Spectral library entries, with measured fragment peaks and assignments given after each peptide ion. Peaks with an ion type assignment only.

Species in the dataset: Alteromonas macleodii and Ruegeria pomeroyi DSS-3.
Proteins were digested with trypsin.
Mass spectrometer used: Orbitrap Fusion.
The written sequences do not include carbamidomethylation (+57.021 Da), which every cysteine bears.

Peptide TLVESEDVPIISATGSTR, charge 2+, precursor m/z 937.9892
175.119 5 y1+
187.144 20 a2+
201.123 3 internal-IS
215.139 31 b2+
229.118 7 internal-VE
298.140 3 internal-VES-H2O
314.206 9 b3+
316.150 3 internal-VES
332.108 4 internal-SED
420.224 3 y4+
443.252 5 b4+
461.152 5 internal-ESED
512.269 2 b5-H2O+
521.267 4 y5+
592.303 4 y6+
679.335 15 y7+
756.336 5 b7-H2O+
774.350 8 b7+
792.420 8 y8+
873.414 2 b8+
905.511 3 y9+
985.538 3 y10-NH3+
1002.556 100 y10+
1101.625 14 y11+
1216.651 13 y12+
1345.700 8 y13+
1432.725 16 y14+
1543.747 3 y15-H2O+
1561.768 13 y15+
1660.835 4 y16+
Certainty: 99%

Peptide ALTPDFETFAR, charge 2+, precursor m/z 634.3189
157.133 51 a2+
171.113 6 internal-TP-CO
175.119 12 y1+
181.097 5 internal-TP-H2O
185.092 11 internal-PD-CO
185.128 58 b2+
199.107 4 internal-TP
213.087 27 internal-PD
215.139 7 internal-LT
229.129 3 y2-NH3+
246.156 5 y2+
286.176 16 b3+
296.124 8 internal-TPD-H2O
314.132 4 internal-TPD
360.154 9 internal-PDF
393.224 7 y3+
482.729 4 y8-H2O++
489.197 5 internal-PDFE
491.734 40 y8++
494.271 27 y4+
533.253 9 y9-H2O++
542.259 11 y9++
623.314 23 y5+
625.312 3 precursor-H2O++
770.382 65 y6+
868.387 3 y7-NH3+
885.408 50 y7+
965.439 3 y8-NH3+
982.461 100 y8+
1083.509 16 y9+
Certainty: 99%

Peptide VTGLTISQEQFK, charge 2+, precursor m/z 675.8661
159.077 11 internal-TG
171.113 23 internal-GL
173.128 50 a2+
183.113 23 b2-H2O+
187.144 16 internal-LT-CO
197.128 10 internal-LT-H2O
201.123 48 b2+
215.139 16 internal-LT
216.098 12 internal-SQ
240.134 71 b3-H2O+
254.149 15 internal-TGL-H2O
258.145 31 b3+
272.160 23 internal-TGL
294.182 16 y2+
373.207 9 internal-TGLT
404.228 10 y3-H2O+
405.214 13 y3-NH3+
422.241 14 y3+
454.266 14 b5-H2O+
473.198 10 internal-SQEQ
551.281 18 y4+
679.342 11 y5+
766.372 100 y6+
879.455 47 y7+
980.504 86 y8+
1150.609 54 y10+
1251.660 12 y11+
Certainty: 99%